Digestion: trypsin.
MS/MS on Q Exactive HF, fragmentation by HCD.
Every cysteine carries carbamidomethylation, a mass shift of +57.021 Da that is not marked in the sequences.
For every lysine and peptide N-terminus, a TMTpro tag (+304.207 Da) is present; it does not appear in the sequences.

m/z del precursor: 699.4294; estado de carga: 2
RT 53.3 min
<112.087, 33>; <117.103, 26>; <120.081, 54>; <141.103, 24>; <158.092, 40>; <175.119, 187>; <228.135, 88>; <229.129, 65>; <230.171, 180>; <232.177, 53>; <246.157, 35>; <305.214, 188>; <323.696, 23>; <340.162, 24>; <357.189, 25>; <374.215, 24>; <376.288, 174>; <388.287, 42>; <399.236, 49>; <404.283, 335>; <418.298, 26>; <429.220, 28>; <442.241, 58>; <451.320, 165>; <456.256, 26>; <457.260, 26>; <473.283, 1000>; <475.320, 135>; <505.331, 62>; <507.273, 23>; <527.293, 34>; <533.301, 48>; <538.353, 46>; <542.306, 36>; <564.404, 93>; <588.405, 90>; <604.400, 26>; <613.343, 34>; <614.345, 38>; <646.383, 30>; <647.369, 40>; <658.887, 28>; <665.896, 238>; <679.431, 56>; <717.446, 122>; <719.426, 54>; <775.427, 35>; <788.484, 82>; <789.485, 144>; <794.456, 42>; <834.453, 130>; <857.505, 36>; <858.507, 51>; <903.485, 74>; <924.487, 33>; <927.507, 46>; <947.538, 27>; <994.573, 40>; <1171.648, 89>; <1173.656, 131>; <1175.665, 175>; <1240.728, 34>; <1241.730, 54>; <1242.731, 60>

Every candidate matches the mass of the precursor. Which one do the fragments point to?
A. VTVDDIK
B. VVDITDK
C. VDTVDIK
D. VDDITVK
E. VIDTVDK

Candidate A: VTVDDIK.

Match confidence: confident, 99%
Matched peaks: 451.320 y1; 564.404 y2; 679.431 y3; 794.456 y4; 994.573 y6; 404.283 b1; 505.331 b2; 604.400 b3; 719.426 b4; 834.453 b5; 947.538 b6; 376.288 a1; 305.214 tag ion